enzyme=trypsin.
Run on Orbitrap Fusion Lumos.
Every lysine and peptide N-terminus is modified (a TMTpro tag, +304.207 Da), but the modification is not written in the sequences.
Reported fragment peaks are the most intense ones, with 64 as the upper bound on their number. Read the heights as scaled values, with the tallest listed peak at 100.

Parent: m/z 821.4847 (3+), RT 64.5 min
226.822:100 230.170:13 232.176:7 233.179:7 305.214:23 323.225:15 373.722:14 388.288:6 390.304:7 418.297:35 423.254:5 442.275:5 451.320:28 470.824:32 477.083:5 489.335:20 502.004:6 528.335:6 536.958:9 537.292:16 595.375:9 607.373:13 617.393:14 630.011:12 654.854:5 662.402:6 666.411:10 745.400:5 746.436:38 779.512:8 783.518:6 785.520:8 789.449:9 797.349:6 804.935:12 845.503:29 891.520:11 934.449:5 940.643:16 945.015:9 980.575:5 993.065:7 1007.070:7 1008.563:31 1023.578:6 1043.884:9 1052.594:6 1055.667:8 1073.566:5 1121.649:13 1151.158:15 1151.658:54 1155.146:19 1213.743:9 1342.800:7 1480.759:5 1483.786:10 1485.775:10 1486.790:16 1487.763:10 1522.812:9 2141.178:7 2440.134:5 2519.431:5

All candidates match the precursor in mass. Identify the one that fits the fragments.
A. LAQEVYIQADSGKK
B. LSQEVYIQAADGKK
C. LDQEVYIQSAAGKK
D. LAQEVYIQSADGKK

D

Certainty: 99%
Peak assignments:
ion	m/z
cleaved tag	305.214
a1	390.304
b1	418.297
y1	451.320
y3^2	470.824
b2	489.335
y4^2	528.335
y6^2	607.373
b3	617.393
y7-H2O^2	662.402
b4	746.436
b5	845.503
y3	940.643
a6	980.575
b6	1008.563
y4	1055.667
b7	1121.649
y6	1213.743
b11	1522.812